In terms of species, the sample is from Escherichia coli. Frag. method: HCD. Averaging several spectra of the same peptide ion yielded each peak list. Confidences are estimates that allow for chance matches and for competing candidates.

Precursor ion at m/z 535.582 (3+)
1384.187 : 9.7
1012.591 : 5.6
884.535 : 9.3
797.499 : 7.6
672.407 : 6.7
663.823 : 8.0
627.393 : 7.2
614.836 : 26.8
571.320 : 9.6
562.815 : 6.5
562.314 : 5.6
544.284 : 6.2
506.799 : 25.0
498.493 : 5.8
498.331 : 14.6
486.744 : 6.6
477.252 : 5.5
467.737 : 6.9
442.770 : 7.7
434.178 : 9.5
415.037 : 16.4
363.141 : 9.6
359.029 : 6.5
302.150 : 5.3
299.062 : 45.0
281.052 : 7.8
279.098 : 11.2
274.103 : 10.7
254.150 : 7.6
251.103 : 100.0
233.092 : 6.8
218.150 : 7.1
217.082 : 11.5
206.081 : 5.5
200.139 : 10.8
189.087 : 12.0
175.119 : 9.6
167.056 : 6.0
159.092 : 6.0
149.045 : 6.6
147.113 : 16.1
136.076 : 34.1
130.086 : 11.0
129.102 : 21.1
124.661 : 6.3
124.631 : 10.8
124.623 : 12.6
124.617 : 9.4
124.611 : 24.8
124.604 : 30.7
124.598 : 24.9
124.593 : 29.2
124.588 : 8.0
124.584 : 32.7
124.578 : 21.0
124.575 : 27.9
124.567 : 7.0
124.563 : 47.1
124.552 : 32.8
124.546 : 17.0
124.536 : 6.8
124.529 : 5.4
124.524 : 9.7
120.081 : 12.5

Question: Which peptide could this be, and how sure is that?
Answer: DYSEGASGLLRT[Phospho]GAK (95%)

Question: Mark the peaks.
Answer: 129.102 is y1-H2O, 130.086 is y1-NH3, 136.076 is Y immonium, 147.113 is y1, 200.139 is y2-H2O, 218.150 is y2, 251.103 is a2, 274.103 is int SEG, 279.098 is b2, 442.770 is y9-H3PO4++, 506.799 is y11-H3PO4++, 571.320 is y12-H3PO4++, 614.836 is y13-H3PO4++, 627.393 is y6-H3PO4, 663.823 is y13++, 797.499 is y8-H3PO4, 884.535 is y9-H3PO4, 1012.591 is y11-H3PO4

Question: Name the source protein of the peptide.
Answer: Z-ring associated protein G (zapG, P0ADW3), residues 116 to 130.

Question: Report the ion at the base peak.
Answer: m/z 251.103 = a2; the first 2 residues (DY), charge 1+, minus CO.